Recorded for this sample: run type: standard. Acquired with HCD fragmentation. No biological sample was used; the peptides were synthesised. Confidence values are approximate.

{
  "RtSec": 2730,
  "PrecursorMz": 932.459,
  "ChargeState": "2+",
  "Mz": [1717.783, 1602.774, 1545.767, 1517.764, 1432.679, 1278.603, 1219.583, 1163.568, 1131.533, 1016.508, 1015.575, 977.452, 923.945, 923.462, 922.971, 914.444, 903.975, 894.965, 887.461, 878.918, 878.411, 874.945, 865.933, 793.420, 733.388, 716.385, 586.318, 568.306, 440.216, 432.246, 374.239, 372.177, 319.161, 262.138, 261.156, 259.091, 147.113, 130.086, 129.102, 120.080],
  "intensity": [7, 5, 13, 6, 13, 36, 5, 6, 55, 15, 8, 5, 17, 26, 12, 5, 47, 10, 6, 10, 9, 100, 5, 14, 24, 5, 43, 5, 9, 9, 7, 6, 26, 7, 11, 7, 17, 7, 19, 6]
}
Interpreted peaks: 874.945 is y15++, 1131.533 is b9, 586.318 is y6, 1278.603 is b10, 319.161 is y3, 923.462 is parent-H2O++, 733.388 is y7, 129.102 is y1-H2O, 147.113 is y1, 923.945 is parent-NH3++, 1016.508 is b8, 793.420 is y14++, 1545.767 is b13, 1432.679 is b12, 432.246 is y4, 440.216 is int(PGIGD), 262.138 is y2, 1717.783 is b15, 130.086 is y1-NH3, 259.091 is int(EE), 1517.764 is a13, 372.177 is int(IEE), 887.461 is b7, 120.080 is imm F, 865.933 is y15-H2O++, 977.452 is y9, 1602.774 is b14, 568.306 is y6-H2O, 1219.583 is y11
Rank 1: DYPRLIEEDFPGIGDK (0.99)
PTMs: none | Molecular formula: C84H126N20O28 | Calculated mass: 1862.9050 Da | Explained intensity: 80% | Measured neutral mass: 1862.903 Da